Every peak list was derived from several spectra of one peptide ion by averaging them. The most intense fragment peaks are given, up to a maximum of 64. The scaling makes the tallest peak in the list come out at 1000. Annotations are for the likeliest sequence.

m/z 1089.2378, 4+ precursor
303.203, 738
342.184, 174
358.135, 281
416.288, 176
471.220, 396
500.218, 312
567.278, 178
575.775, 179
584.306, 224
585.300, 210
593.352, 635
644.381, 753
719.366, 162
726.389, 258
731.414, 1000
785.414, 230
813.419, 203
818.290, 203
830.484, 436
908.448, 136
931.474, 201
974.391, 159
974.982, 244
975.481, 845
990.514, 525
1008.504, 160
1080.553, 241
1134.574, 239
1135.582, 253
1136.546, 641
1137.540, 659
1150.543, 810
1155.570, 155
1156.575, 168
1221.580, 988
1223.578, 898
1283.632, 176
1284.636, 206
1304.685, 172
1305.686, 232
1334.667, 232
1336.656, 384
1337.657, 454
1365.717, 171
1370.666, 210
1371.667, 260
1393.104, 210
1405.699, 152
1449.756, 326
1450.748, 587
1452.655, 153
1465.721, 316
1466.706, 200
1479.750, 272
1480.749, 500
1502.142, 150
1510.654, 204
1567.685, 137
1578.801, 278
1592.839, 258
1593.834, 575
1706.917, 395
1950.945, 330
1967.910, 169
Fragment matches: y3 at 303.203; y4 at 416.288; y6 at 644.381; y7 at 731.414; y8 at 830.484; y9 at 990.514; y10 at 1150.543; y10^2 at 575.775; y11 at 1221.580; y12 at 1334.667; y13 at 1405.699; b9 at 931.474; b11 at 1223.578; b13 at 1452.655; b14 at 1567.685; b17 at 1967.910; b26^2 at 1510.654; b8-H2O at 785.414; b26-NH3^2 at 1502.142; PMI internal at 342.184
Leading candidate: VSIDTSSLQYENDDLMRPDFN(+0.98)NDDYAIAC(+57.02)C(+57.02)VSPMIVGK [0.45]; alternatively VSIDTSSLQYENDDLMRPDFNN(+0.98)DDYAIAC(+57.02)C(+57.02)VSPMIVGK [0.40]
These differ only in where the modification sits.
Taxon: Escherichia coli

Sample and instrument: Sampled organism(s): Escherichia coli. These are HCD spectra.